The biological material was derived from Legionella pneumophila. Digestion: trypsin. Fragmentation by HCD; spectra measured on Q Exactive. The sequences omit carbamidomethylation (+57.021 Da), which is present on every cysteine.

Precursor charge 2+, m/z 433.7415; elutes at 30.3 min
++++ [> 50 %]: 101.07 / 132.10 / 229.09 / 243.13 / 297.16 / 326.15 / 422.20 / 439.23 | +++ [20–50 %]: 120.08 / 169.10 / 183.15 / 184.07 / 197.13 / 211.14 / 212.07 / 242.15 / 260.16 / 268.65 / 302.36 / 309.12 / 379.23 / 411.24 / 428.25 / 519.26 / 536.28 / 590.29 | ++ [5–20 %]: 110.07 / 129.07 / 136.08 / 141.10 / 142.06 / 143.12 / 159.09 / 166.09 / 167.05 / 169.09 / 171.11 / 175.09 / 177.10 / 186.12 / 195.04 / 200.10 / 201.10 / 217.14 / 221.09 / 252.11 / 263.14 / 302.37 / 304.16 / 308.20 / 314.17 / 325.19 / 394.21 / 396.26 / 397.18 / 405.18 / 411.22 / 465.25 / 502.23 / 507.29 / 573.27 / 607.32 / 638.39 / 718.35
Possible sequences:
1. NNPLPAQL (99%)
Molecular formula: C38H63N11O12; Calculated mass: 865.4658 Da; Bond coverage: 6 of 7; Measured neutral mass: 865.468 Da; Cleavage: one end was not made by the enzyme; Stretches of unproven order: none
What each peak is:
101.07,imm(Q)
132.10,y1
141.10,internal PA-CO
169.10,internal PA
183.15,internal PL-CO
200.10,internal AQ
201.10,a2
211.14,internal PL
212.07,b2-NH3
229.09,b2
242.15,y2-H2O
243.13,y2-NH3
260.16,y2
297.16,internal PAQ
308.20,internal PLP
309.12,b3-NH3
314.17,y3-NH3
325.19,internal NPL
326.15,b3
379.23,internal PLPA
411.22,y4-NH3
411.24,a4
422.20,b4-NH3
428.25,y4
439.23,b4
507.29,internal PLPAQ
519.26,b5-NH3
536.28,b5
590.29,b6-NH3
607.32,b6
638.39,y6
718.35,b7-NH3